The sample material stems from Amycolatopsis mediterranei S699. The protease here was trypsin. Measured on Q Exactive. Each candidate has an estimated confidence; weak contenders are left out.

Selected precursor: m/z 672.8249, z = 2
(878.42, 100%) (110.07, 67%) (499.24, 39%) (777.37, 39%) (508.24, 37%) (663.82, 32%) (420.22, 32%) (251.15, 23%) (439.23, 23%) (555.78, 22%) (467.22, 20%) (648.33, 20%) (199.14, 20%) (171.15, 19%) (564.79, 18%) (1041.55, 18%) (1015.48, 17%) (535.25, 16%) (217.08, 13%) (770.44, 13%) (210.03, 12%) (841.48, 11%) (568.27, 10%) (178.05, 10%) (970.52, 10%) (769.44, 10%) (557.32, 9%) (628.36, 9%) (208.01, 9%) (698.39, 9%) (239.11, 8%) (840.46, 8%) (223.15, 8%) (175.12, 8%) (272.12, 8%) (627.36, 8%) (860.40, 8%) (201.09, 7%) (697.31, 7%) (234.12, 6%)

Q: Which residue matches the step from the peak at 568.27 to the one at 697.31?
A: The residue matching the gap of 129.04 is glutamate (E), residue mass 129.04.

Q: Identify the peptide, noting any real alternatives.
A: TDLHTEIDTSGR
Reliability: very strong

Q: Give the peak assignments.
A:
mz,ion
175.12,y1
420.22,y4
535.25,y5
648.33,y6
777.37,y7
878.42,y8
1015.48,y9
508.24,y9 2+
564.79,y10 2+
217.08,b2
467.22,b4
568.27,b5
697.31,b6
860.40,y8-H2O
499.24,y9-H2O 2+
555.78,y10-H2O 2+
439.23,a4
663.82,parent-H2O 2+
223.15,LH-CO internal
239.11,HT internal
251.15,LH internal
110.07,immonium H

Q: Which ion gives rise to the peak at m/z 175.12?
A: m/z 175.12 is identified as y1, representing the last residue (R), charge 1+.

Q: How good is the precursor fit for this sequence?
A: Calculation gives m/z 672.8231, hence an error of +2.6 ppm.

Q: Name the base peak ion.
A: Ion y8 is the peak at m/z 878.42: the last 8 residues (TEIDTSGR), charge 1+.

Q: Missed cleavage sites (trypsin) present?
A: No site was missed.